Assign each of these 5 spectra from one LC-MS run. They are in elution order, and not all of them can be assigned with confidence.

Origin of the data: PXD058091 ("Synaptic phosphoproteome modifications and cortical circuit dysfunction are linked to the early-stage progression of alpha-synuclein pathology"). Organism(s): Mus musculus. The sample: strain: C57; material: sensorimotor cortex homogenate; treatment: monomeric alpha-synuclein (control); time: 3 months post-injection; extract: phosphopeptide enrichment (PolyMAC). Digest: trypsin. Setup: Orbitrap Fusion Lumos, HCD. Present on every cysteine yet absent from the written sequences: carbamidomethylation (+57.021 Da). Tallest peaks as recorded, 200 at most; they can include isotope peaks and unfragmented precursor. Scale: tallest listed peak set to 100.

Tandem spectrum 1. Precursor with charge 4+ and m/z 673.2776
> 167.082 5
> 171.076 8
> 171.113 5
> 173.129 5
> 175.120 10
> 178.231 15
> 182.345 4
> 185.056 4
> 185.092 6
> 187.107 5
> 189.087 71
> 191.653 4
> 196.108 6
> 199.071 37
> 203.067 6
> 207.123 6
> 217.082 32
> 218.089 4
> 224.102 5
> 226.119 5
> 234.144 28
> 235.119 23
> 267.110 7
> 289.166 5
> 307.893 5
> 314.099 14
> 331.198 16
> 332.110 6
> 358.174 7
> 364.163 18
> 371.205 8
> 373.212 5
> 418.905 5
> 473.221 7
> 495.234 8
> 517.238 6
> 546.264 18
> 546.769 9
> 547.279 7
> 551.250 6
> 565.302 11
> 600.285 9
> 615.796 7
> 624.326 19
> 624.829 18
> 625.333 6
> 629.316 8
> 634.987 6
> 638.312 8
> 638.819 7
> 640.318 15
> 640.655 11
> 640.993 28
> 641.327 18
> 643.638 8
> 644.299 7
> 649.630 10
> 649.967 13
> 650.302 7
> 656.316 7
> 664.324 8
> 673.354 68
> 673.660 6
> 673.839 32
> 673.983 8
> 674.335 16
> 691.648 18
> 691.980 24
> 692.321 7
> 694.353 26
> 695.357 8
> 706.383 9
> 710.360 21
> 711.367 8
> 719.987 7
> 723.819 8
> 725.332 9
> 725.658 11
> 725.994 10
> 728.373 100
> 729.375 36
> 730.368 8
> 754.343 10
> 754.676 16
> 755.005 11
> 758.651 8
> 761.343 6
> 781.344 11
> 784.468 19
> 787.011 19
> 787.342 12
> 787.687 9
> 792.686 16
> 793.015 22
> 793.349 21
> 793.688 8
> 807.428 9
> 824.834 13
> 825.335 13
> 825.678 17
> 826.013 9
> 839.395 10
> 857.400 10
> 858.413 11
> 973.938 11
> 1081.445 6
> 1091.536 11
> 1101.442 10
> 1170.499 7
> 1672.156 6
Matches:
1. DTDSTGS(ph)PDRDGMPSPHEPPYHSK (favoured)
2. DTDS(ph)TGSPDRDGMPSPHEPPYHSK (outside chance)
3. DTDST(ph)GSPDRDGMPSPHEPPYHSK (outside chance)
The peaks do not settle the modification site.
Source protein: Isoform 3 of SH3-containing GRB2-like protein 3-interacting protein 1 (Sgip1, Q8VD37-3)
Peak assignments, assuming the first:
internal PS-H2O	167.082
internal DS-H2O	185.056
internal PS	185.092
a2+	189.087
b2-H2O+	199.071
internal DS	203.067
internal PH-CO	207.123
b2+	217.082
y2+	234.144
internal PH	235.119
internal HE	267.110
b3-H2O+	314.099
b3+	332.110
internal PPY	358.174
internal PHE	364.163
y3+	371.205
internal PPYH	495.234
y4-NH3+	517.238
y9++	546.264
y9++ M+1	546.769
y11-H2O++	629.316
y11++	638.312
y11++ M+1	638.819
y17+++	649.630
y17+++ M+1	649.967
y17+++ M+2	650.302
y6-H2O+	710.360
y6-H2O+ M+1	711.367
y13-NH3++	723.819
y6+	728.373
y6+ M+1	729.375
y14-NH3++	781.344
y21+++	787.011
y21+++ M+1	787.342
y7-H2O+	839.395
y7+	857.400
y17++	973.938
y9+	1091.536

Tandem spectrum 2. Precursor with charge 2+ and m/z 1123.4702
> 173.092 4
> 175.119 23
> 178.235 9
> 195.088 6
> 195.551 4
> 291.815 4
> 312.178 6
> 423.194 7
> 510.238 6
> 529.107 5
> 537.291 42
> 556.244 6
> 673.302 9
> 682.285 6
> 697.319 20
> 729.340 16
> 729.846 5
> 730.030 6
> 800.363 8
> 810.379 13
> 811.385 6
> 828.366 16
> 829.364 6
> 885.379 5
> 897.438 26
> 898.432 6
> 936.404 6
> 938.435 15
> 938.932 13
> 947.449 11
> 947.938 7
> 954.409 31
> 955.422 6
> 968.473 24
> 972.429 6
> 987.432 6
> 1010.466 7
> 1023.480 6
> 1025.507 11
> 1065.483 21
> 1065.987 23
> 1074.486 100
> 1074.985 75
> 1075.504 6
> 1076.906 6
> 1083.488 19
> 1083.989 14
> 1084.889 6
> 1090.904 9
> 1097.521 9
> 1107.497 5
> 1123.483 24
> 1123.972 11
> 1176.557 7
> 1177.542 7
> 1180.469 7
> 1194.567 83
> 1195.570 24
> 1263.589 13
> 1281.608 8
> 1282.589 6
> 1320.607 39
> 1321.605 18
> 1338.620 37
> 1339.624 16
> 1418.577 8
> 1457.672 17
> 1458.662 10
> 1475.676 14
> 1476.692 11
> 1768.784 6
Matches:
1. AGGSPASYHGS(ph)PEASLCPQHR (probable)
Modifications: phosphorylation on S11
Precursor error: -5.0 ppm
Matched intensity: 68%
Bonds covered: 11 of 20
Source protein: MKIAA1065 protein (Epn2, Q69ZS5)
Peak assignments:
y1+	175.119
internal HG	195.088
y2+	312.178
b6-H2O+	423.194
b7-H2O+	510.238
y4+	537.291
b8-H2O+	673.302
y5+	697.319
y13-H3PO4++	729.340
y13-H3PO4++ M+1	729.846
a9+	800.363
b9+	828.366
b9+ M+1	829.364
b10+	885.379
y7+	897.438
y17-H3PO4++	938.435
y17-H3PO4++ M+1	938.932
b11-H3PO4+	954.409
y8+	968.473
y17++	987.432
y19-H3PO4++	1010.466
precursor-H3PO4++	1074.486
precursor-H3PO4++ M+1	1074.985
y9+	1097.521
precursor++	1123.483
y10-H2O+	1176.557
y10-NH3+	1177.542
y10+	1194.567
y10+ M+1	1195.570
y11-H3PO4+	1263.589
y12-H3PO4+	1320.607
y12-H3PO4+ M+1	1321.605
y12+	1418.577
y13-H3PO4+	1457.672
y13-H3PO4+ M+1	1458.662

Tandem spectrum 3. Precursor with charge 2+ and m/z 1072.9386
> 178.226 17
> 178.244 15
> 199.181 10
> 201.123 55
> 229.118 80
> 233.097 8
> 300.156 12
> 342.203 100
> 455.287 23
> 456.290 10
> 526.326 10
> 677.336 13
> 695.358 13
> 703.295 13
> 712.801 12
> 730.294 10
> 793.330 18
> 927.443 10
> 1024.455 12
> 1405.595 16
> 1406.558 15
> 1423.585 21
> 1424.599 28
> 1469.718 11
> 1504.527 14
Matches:
1. DIILAPESCEGS(ph)PSSAHS(ph)K (uncertain)
2. DIILAPESCEGS(ph)PSS(ph)AHSK (outside chance)
3. DIILAPESCEGS(ph)PS(ph)SAHSK (outside chance)
4. DIILAPES(ph)CEGSPSSAHS(ph)K (outside chance)
The peaks do not settle the modification site.
Peak assignments, assuming the first:
a2+	201.123
b2+	229.118
b3+	342.203
b4+	455.287
b4+ M+1	456.290
b5+	526.326
y7+	793.330

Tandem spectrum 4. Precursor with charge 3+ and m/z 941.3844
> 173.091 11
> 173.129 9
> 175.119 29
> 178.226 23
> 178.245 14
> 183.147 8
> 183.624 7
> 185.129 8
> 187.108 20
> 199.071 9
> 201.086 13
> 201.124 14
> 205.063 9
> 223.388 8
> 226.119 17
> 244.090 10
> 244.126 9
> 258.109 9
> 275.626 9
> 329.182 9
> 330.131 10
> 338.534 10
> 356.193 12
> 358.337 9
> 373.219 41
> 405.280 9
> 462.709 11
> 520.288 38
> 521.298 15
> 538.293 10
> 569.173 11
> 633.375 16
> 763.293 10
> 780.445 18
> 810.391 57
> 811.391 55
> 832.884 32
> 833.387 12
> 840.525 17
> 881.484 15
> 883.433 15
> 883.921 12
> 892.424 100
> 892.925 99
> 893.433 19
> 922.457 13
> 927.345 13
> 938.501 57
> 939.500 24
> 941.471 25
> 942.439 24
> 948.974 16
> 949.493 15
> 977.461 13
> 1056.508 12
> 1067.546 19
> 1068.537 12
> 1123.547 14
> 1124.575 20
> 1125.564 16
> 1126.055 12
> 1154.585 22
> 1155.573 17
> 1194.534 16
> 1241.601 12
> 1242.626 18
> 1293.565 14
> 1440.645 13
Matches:
1. QGS(ph)RESTDGSTNS(ph)NSSEGTFIFPTR (outside chance)
2. QGSRES(ph)TDGSTNS(ph)NSSEGTFIFPTR (outside chance)
3. QGS(ph)RESTDGS(ph)TNSNSSEGTFIFPTR (outside chance)
4. QGS(ph)RES(ph)TDGSTNSNSSEGTFIFPTR (outside chance)
The peaks do not settle the modification site.
Peak assignments, assuming the first:
y1+	175.119
y3-NH3+	356.193
y3+	373.219
y4+	520.288
y5+	633.375
y6+	780.445
y7+	881.484
y17-H3PO4++	892.424
y17-H3PO4++ M+1	892.925
y17-H3PO4++ M+2	893.433
y8+	938.501
y8+ M+1	939.500
y9+	1067.546
y10+	1154.585
y11+	1241.601

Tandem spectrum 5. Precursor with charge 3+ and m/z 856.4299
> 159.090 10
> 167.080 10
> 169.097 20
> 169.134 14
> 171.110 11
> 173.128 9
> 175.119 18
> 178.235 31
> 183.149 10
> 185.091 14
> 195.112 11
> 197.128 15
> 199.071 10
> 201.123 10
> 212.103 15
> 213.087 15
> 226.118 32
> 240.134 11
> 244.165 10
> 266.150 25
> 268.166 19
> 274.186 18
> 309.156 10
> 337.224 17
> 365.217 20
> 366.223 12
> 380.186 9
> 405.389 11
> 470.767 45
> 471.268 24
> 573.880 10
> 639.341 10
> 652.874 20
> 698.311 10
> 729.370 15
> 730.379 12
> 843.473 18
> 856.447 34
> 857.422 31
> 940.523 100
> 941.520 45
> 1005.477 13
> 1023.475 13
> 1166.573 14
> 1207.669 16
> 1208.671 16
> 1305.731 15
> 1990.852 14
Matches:
1. S(ph)VATGPMTPQAAAPPAVPPVFPEVR (favoured)
2. SVATGPMT(ph)PQAAAPPAVPPVFPEVR (outside chance)
The peaks do not settle the modification site.
Source protein: G protein-regulated inducer of neurite outgrowth 1 (Gprin1, Q3UNH4)
Peak assignments, assuming the first:
b2-H3PO4+	169.097
y1+	175.119
b3-H3PO4+	240.134
internal APP	266.150
internal PAV	268.166
y2+	274.186
internal PPAV	365.217
y8++	470.767
y8++ M+1	471.268
y12++	652.874
y7+	843.473
y8+	940.523
y8+ M+1	941.520
y11+	1207.669
y11+ M+1	1208.671